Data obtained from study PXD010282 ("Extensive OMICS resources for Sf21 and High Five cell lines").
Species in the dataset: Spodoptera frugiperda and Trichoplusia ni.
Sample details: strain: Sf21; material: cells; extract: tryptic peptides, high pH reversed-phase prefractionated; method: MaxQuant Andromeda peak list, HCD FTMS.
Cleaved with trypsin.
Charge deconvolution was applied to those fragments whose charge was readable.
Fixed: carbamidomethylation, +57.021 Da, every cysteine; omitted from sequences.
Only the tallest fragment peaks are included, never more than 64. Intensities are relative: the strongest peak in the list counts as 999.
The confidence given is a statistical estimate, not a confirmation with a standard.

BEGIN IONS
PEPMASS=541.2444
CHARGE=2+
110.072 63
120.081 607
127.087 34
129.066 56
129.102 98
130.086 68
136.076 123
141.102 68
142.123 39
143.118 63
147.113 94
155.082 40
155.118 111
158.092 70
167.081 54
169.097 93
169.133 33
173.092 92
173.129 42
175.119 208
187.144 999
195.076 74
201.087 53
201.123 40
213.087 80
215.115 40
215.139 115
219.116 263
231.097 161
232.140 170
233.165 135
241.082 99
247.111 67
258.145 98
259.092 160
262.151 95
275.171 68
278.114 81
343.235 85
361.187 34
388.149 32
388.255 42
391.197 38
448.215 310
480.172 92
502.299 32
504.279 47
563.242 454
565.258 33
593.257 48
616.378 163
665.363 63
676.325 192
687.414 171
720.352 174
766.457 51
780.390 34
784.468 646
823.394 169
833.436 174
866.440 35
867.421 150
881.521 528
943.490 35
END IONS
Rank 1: EEFIDSEGR - 99%
PTMs: none
Molecular formula: C45H68N12O19
Theoretical neutral mass: 1080.4724 Da
Mass error: +1.7 ppm
Bonds covered: 7 of 8
Neutral mass: 1080.474 Da
Residues whose order the peaks leave open: none
Fragment matches: Imm-F at 120.08, y1-NH3 at 158.09, y1 at 175.12, y2-NH3 at 215.12, a2 at 231.10, y2 at 232.14, b2-H2O at 241.08, b2 at 259.09, y3 at 361.19, b3-H2O at 388.15, y4 at 448.22, y5 at 563.24, y6 at 676.33, y7 at 823.39